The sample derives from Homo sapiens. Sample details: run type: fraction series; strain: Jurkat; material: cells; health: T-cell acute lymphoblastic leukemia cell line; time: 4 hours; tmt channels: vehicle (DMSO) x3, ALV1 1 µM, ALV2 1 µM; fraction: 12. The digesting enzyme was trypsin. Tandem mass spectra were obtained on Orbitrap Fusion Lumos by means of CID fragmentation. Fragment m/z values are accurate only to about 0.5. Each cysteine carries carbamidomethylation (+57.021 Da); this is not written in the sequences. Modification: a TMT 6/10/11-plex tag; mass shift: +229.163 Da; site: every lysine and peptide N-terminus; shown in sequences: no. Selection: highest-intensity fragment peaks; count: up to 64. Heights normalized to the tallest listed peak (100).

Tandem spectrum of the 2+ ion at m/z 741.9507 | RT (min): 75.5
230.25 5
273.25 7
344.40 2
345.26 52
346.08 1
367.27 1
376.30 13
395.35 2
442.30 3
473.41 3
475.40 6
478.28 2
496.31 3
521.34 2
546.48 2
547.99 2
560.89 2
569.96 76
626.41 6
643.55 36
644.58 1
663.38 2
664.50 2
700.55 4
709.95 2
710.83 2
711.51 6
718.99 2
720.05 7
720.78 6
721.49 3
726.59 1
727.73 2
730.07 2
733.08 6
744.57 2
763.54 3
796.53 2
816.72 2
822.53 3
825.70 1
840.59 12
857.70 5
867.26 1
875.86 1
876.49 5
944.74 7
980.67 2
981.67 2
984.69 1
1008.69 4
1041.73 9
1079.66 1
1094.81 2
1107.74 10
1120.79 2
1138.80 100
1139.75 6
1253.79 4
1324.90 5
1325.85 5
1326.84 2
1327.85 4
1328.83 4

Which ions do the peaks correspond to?
* 376.30 = y1
* 475.40 = y2
* 546.48 = y3
* 643.55 = y4
* 857.70 = y6
* 944.74 = y7
* 1041.73 = y8
* 1138.80 = y9
* 569.96 = y9^2
* 345.26 = b1
* 442.30 = b2
* 626.41 = b4
* 840.59 = b6
* 1008.69 = b8
* 1107.74 = b9
* 1120.79 = y9-H2O
* 721.49 = b5-H2O
* 822.53 = b6-H2O
* 711.51 = a5
* 733.08 = prec-H2O^2
* 644.58 = y4 isotope
* 1139.75 = y9 isotope

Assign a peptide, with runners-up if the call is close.
DPPSITPAVK
Est. probability: 0.99
Lower-ranked matches: none

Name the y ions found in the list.
y1, y2, y3, y4, y6, y7, y8 and y9.